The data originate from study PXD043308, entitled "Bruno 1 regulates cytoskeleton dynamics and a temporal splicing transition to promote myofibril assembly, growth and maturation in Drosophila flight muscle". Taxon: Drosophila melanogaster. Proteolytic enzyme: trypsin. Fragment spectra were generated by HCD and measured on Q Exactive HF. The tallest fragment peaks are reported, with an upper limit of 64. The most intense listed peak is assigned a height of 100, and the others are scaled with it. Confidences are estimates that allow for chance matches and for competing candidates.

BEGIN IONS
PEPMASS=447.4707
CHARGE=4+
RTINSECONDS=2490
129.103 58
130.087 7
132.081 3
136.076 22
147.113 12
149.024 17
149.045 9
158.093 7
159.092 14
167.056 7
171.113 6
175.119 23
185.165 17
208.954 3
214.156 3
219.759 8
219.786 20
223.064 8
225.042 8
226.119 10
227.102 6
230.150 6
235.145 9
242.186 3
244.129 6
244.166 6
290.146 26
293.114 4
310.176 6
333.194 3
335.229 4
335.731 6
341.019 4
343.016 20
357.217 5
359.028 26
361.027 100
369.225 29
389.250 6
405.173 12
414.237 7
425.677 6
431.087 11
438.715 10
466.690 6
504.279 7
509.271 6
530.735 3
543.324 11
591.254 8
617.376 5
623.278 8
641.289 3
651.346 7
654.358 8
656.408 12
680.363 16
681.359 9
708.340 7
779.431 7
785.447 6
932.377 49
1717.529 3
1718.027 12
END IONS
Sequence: IKDPTATKPEDWDDR
Est. probability: 0.99
Not ruled out: none
Modified residues: none
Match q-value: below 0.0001
Protein: Calreticulin (Calr, P29413)
Location: 208-222
Taxon: Drosophila melanogaster
Measured neutral mass: 1785.854 Da
Labelled peaks:
175.119	y1
290.146	y2
405.173	y3
591.254	y4
932.377	y7
466.690	y7^2+
530.735	y8^2+
242.186	b2
357.217	b3
158.093	y1-NH3
159.092	W immonium